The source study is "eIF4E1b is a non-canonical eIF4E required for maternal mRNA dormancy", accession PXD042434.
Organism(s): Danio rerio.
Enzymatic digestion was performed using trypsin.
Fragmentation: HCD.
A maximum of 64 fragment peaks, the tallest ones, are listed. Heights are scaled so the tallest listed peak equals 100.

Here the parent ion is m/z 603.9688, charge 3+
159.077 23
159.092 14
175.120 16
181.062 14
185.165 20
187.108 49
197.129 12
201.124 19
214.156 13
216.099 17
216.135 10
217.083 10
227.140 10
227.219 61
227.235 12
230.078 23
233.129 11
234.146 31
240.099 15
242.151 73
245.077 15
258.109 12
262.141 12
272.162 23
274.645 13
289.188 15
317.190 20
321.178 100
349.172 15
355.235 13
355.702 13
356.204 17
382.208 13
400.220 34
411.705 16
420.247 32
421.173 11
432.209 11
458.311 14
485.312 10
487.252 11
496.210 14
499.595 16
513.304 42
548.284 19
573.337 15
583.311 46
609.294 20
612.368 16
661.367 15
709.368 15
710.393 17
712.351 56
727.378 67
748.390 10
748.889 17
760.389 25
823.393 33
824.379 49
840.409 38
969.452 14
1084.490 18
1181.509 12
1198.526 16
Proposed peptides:
1. SAIQLVNDEQEYVSSK - almost certain
Formula: C77H124N20O30
Precursor error: +3.0 ppm
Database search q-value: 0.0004
Species: Danio rerio
Neutral mass: 1808.885 Da
Fragment assignments:
159.077: b2
216.135: y2-18
234.146: y2
272.162: b3
321.178: y3
355.235: internal IQL
382.208: b4-18
400.220: b4
411.705: y7-18^2+
420.247: y4
421.173: internal QEY
485.312: a5
513.304: b5
583.311: y5
612.368: b6
712.351: y6
823.393: y7-17
840.409: y7
969.452: y8
1084.490: y9
1181.509: y10-17
1198.526: y10